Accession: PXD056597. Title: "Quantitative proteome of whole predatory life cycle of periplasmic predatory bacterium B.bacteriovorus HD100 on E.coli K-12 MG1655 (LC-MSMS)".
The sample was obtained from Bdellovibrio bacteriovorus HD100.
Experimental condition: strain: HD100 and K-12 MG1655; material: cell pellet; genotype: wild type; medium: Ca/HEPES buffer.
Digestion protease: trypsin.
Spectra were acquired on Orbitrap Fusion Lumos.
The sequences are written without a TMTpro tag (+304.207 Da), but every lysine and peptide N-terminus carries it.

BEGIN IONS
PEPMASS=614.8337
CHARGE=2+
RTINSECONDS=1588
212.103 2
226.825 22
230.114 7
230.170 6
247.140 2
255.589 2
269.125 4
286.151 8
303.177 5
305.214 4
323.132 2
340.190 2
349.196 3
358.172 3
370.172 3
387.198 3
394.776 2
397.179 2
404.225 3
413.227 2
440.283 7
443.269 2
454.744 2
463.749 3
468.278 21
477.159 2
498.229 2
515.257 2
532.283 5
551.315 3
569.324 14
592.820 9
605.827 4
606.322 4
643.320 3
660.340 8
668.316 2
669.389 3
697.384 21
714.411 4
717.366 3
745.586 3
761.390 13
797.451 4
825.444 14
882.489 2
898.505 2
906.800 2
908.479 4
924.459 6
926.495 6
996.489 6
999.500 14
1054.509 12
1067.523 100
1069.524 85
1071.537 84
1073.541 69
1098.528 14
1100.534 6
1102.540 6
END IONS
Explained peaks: 303.177 (y(2) +QR); 404.225 (y(3) +T); 532.283 (y(4) +Q); 660.340 (y(5) +Q); 761.390 (y(6) +T); 468.278 (b(1) +Y); 569.324 (b(2) +T); 697.384 (b(3) +Q); 825.444 (b(4) +Q); 926.495 (b(5) +T); 286.151 (y(2)-17); 387.198 (y(3)-17); 515.257 (y(4)-17); 643.320 (y(5)-17); 551.315 (b(2)-18); 908.479 (b(5)-18); 440.283 (a(1)); 669.389 (a(3)); 797.451 (a(4)); 605.827 (prec-18(2+)); 606.322 (prec-17(2+)); 358.172 (int. TQQ); 305.214 (cleaved tag)
Possible sequences:
  YTQQTQR (99%)
Chemical formula: C46[13C]7H86N14[15N]2O17
Precursor error: -0.3 ppm
Intensity explained: 25%
Cleavages seen: 5 of 6
Organism: Bdellovibrio bacteriovorus